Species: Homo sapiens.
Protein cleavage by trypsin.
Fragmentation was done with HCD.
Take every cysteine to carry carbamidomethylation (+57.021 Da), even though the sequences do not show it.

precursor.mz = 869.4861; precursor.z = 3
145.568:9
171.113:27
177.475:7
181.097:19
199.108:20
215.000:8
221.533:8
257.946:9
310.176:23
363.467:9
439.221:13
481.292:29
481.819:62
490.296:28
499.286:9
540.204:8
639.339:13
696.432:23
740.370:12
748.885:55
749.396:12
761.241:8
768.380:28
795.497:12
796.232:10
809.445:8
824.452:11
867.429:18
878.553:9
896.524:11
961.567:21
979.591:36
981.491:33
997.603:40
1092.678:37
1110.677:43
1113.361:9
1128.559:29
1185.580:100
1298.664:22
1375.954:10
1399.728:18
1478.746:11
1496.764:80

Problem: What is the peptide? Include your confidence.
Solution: (+42.01)-LKLGEIVTTIPTIGFNVETVEYK
Reliability: high, 99%

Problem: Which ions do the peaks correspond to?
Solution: {"171.113": "LG internal", "181.097": "PT-H2O internal", "199.108": "PT internal", "310.176": "y2", "439.221": "y3", "490.296": "b9-H2O++", "639.339": "y5", "696.432": "b6", "740.370": "y13-NH3++", "748.885": "y13++", "768.380": "y6", "795.497": "b7", "979.591": "b9-H2O", "981.491": "y8", "997.603": "b9", "1092.678": "b10-H2O", "1110.677": "b10", "1128.559": "y9", "1185.580": "y10", "1298.664": "y11", "1399.728": "y12", "1478.746": "y13-H2O", "1496.764": "y13"}

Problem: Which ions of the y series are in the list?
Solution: y2, y3, y5, y6, y8, y9, y10, y11, y12 and y13.

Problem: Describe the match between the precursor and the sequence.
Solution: With a calculated m/z of 869.4824, the error comes to +4.2 ppm.

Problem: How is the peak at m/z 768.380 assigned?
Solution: m/z 768.380 = y6; the last 6 residues (ETVEYK), charge 1+.